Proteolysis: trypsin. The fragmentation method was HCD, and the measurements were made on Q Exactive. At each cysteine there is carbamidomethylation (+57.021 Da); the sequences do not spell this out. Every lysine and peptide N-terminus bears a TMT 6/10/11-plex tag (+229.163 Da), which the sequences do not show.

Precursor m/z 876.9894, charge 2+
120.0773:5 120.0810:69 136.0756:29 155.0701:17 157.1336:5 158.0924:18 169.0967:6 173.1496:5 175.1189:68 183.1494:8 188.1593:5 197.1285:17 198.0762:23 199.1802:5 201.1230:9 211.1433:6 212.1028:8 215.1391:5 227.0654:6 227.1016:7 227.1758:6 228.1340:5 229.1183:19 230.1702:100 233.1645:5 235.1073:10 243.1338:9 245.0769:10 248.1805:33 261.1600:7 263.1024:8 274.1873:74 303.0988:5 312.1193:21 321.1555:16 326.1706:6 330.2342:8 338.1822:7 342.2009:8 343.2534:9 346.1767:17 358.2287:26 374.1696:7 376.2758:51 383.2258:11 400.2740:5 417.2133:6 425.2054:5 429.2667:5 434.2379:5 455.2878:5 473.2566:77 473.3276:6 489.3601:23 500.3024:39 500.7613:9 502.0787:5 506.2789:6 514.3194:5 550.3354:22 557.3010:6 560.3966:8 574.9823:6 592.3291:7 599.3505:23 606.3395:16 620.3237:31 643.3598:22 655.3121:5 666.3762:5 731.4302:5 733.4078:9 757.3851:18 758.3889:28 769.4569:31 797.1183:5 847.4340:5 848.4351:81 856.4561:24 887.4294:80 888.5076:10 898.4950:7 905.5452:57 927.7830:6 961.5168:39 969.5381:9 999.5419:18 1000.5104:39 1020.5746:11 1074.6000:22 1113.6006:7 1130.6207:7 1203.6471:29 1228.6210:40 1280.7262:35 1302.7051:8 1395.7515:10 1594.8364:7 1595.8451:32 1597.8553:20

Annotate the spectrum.
175.1189 -> y_1 +R, 338.1822 -> y_2 +Y, 550.3354 -> y_4 +VI, 905.5452 -> y_7 +LIE, 1020.5746 -> y_8 +D, 1280.7262 -> y_10 +FI, 1395.7515 -> y_11 +D, 358.2287 -> b_1 +Q, 473.2566 -> b_2 +D, 620.3237 -> b_3 +F, 733.4078 -> b_4 +I, 848.4351 -> b_5 +D, 961.5168 -> b_6 +L, 1074.6000 -> b_7 +I, 1203.6471 -> b_8 +E, 1302.7051 -> b_9 +V, 158.0924 -> y_1-NH3, 321.1555 -> y_2-NH3, 434.2379 -> y_3-NH3, 330.2342 -> a_1, 592.3291 -> a_3, 342.2009 -> int IDL, 455.2878 -> int IDLI, 120.0810 -> imm(F), 136.0756 -> imm(Y), 230.1702 -> intact tag

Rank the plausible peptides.
QDFIDLIEVIYR
Reliability: firm, 99%